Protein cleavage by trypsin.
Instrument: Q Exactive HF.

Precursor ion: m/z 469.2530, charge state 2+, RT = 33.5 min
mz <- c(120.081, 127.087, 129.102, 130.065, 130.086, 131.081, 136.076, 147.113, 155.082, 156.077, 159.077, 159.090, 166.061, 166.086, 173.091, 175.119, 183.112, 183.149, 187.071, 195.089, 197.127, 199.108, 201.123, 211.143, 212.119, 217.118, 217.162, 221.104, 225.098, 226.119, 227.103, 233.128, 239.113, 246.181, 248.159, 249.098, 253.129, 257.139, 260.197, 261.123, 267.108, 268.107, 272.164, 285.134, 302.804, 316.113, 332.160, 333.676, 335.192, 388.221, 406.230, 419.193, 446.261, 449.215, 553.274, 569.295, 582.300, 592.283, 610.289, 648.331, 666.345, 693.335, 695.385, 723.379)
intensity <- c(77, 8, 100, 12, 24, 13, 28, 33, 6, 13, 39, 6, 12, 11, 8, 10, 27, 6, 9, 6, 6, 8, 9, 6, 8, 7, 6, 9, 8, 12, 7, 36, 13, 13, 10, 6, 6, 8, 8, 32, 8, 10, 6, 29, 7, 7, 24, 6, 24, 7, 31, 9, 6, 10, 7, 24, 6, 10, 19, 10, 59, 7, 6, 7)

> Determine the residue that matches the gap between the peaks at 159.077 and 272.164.
Subtraction gives 113.087, which matches the residue mass of leucine or isoleucine (L/I) (113.084).

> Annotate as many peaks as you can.
y1-H2O+ at 129.102, y1-NH3+ at 130.086, a2+ at 131.081, Imm-Y at 136.076, y1+ at 147.113, b2+ at 159.077, y2+ at 248.159, b3+ at 272.164, PYA internal at 332.160, y6++ at 333.676, y3+ at 335.192, y4-H2O+ at 388.221, y4+ at 406.230, PYAS internal at 419.193, y5+ at 569.295, y6-H2O+ at 648.331, y6+ at 666.345

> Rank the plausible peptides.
{"TGLPYASTK": 0.99}

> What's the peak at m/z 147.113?
Peak at m/z 147.113, assigned y1+: the last residue (K), charge 1+.

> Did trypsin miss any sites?
There are none.

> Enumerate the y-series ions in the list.
y1, y2, y3, y4, y5 and y6.

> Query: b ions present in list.
b2 and b3.